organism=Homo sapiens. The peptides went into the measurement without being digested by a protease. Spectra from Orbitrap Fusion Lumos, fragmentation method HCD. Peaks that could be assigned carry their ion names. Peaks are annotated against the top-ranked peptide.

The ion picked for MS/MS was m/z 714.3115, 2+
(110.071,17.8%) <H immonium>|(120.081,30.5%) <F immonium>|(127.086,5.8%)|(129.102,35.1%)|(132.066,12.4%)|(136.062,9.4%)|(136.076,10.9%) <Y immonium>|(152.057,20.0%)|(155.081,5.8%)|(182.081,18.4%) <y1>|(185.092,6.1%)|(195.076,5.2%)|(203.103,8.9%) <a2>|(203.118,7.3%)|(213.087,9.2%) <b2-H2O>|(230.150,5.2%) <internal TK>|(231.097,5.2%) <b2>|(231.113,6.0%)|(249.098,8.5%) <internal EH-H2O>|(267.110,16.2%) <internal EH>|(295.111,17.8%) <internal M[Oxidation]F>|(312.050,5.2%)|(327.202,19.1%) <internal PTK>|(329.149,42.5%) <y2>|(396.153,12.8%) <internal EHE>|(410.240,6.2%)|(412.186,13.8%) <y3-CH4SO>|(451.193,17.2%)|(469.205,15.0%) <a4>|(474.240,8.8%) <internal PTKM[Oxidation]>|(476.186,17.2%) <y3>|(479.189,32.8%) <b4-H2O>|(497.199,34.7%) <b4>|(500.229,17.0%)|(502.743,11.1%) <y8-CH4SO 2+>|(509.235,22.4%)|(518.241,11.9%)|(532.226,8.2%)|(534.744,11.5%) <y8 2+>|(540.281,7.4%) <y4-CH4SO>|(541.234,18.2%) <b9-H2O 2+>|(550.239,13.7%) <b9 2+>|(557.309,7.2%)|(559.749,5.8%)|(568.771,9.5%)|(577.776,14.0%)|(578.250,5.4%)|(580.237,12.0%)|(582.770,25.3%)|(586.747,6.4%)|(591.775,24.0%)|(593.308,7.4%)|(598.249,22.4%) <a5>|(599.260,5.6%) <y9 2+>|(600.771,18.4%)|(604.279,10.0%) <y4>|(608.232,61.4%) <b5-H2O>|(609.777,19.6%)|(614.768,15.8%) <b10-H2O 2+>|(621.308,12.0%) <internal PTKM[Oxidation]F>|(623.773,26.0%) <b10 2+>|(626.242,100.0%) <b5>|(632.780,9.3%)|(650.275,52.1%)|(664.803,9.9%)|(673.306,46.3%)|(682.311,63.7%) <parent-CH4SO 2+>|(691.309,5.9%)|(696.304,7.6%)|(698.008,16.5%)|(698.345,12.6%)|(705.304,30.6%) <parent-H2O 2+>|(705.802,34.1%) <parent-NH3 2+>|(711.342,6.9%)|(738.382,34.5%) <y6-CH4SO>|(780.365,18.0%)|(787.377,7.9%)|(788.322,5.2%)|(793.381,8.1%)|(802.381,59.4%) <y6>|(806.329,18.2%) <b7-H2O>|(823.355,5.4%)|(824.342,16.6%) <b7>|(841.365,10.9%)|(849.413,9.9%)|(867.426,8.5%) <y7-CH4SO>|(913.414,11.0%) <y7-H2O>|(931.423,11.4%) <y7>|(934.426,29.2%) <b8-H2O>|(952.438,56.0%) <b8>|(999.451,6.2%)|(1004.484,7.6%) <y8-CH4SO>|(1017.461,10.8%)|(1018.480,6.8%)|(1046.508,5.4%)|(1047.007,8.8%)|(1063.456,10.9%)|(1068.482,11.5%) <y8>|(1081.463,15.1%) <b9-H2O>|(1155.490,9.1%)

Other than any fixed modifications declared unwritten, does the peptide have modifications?
Yes. The peptide carries the following: oxidation on M9.

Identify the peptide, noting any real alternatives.
ETEHEPTKM[Oxidation]FY
Confidence: very high
Other contenders: none in contention

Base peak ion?
What appears at m/z 626.242 is b5, namely the first 5 residues (ETEHE), charge 1+.